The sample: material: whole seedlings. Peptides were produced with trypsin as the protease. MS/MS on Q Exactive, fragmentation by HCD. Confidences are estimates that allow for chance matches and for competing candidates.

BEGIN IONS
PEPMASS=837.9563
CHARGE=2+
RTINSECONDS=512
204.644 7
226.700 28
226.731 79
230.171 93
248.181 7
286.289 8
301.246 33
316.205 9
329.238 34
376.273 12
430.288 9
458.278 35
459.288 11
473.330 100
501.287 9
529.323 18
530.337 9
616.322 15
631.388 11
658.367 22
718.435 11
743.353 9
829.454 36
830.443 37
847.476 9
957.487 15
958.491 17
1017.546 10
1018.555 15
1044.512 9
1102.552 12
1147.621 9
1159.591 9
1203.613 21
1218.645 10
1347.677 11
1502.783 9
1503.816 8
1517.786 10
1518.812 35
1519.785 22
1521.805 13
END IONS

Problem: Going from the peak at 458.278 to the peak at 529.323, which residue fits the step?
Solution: Spacing 71.045 -> alanine (A), residue mass 71.037.

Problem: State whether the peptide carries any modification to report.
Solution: Yes. Modification entry: a TMT 6/10/11-plex tag on the N-terminus and a TMT 6/10/11-plex tag on K12.

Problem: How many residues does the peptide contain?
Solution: It contains 12 residues.

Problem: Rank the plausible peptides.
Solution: {"(tmt)-VEAEGNQSGTPK(tmt)": 0.90}

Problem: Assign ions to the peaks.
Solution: 230.171 (tag ion), 301.246 (a_1), 329.238 (b_1), 376.273 (y_1), 430.288 (a_2), 458.278 (b_2), 459.288 (b_2 iso1), 473.330 (y_2), 529.323 (b_3), 631.388 (y_4), 658.367 (b_4), 718.435 (y_5), 829.454 (b_6), 830.443 (b_6 iso1), 957.487 (b_7), 958.491 (b_7 iso1), 1017.546 (y_8), 1044.512 (b_8)

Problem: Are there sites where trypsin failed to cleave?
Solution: No site was missed.